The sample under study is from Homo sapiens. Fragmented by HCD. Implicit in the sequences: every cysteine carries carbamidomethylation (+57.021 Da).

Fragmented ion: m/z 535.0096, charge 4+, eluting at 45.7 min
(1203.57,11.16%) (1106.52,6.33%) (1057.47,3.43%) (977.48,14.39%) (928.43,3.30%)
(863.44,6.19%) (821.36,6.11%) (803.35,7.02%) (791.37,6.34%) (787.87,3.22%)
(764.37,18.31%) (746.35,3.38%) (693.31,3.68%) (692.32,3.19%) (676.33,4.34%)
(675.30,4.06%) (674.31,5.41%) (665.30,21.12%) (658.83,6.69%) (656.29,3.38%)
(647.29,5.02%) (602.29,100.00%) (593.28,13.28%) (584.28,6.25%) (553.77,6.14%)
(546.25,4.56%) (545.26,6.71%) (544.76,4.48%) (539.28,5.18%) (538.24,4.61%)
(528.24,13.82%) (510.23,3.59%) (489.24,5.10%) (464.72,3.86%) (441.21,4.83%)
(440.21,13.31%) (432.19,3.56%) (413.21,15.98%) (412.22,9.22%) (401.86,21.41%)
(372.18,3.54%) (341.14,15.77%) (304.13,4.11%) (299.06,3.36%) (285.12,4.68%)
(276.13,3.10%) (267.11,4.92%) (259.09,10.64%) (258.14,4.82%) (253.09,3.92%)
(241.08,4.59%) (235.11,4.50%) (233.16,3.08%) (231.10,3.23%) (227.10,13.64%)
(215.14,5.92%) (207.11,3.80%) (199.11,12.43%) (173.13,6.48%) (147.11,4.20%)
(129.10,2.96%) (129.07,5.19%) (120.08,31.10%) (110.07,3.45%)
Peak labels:
| m/z | ion |
|---|---|
| 147.11 | y1+ |
| 413.21 | y3+ |
| 207.11 | y3++ |
| 528.24 | y4+ |
| 665.30 | y5+ |
| 764.37 | y6+ |
| 863.44 | y7+ |
| 977.48 | y8+ |
| 489.24 | y8++ |
| 1106.52 | y9+ |
| 553.77 | y9++ |
| 1203.57 | y10+ |
| 602.29 | y10++ |
| 401.86 | y10+++ |
| 658.83 | y11++ |
| 787.87 | y13++ |
| 129.07 | b2+ |
| 276.13 | b3+ |
| 692.32 | b7+ |
| 821.36 | b8+ |
| 129.10 | y1-H2O+ |
| 258.14 | y2-H2O+ |
| 510.23 | y4-H2O+ |
| 647.29 | y5-H2O+ |
| 746.35 | y6-H2O+ |
| 544.76 | y9-H2O++ |
| 593.28 | y10-H2O++ |
| 432.19 | b5-H2O+ |
| 545.26 | b6-H2O+ |
| 674.31 | b7-H2O+ |
| 803.35 | b8-H2O+ |
| 199.11 | int PE-CO |
| 227.10 | int PE |
| 231.10 | int EE-CO |
| 235.11 | int FS |
| 241.08 | int EE-H2O |
| 253.09 | int HD |
| 259.09 | int EE |
| 267.11 | int HE |
| 341.14 | int PEN |
| 372.18 | int IEE |
| 440.21 | int PENV |
| 539.28 | int PENVV |
| 110.07 | Imm-H |
| 120.08 | Imm-F |
Candidate: GAFSSIEEIPENVVHDHEK
Conf.: confident, 99%
Mods: none
Explained intensity: 84%
Source protein: Carbohydrate sulfotransferase 10 (CHST10, O43529)
Location: 143-161
Taxon: Homo sapiens
Precursor neutral mass: 2136.009 Da